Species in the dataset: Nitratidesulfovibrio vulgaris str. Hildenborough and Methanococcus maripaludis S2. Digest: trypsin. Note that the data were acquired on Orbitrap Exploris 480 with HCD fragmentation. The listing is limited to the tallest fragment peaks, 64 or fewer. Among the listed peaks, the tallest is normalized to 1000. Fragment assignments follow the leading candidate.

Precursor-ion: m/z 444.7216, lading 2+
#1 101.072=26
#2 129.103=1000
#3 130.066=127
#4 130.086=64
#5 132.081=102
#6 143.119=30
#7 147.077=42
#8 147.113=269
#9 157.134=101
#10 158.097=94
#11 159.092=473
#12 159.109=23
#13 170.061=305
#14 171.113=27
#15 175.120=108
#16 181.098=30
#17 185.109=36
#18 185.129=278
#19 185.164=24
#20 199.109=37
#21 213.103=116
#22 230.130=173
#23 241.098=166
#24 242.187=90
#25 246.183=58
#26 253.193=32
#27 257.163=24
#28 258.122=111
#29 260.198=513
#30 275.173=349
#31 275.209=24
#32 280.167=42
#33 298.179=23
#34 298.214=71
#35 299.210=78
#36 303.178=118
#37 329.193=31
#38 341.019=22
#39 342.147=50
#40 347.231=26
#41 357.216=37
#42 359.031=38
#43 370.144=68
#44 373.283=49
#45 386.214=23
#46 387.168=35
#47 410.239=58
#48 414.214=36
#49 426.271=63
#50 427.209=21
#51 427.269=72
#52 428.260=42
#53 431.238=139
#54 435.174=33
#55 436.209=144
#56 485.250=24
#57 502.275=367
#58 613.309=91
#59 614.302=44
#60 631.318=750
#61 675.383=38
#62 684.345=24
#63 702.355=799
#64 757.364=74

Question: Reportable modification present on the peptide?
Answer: No, nothing to report.

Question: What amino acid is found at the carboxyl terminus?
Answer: R = arginine.

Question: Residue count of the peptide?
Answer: Length: 8 residues.

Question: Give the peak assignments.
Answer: 702.355 -> y7, 631.318 -> y6, 159.092 -> imm W, 502.275 -> y5, 230.130 -> a2, 436.209 -> precursor-17(2+), 431.238 -> y4, 303.178 -> y3, 258.122 -> b2, 175.120 -> y1, 613.309 -> y6-18, 414.214 -> y4-17, 387.168 -> b3, 101.072 -> imm Q, 485.250 -> y5-17, 684.345 -> y7-18

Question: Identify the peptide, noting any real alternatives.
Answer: WAEAQGAR
Reliability: 0.99

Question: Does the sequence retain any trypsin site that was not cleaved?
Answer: None were missed.

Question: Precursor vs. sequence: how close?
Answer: By calculation the m/z is 444.7198, which means an error of +4.1 ppm.

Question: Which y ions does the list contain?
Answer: y1, y3, y4, y5, y6 and y7.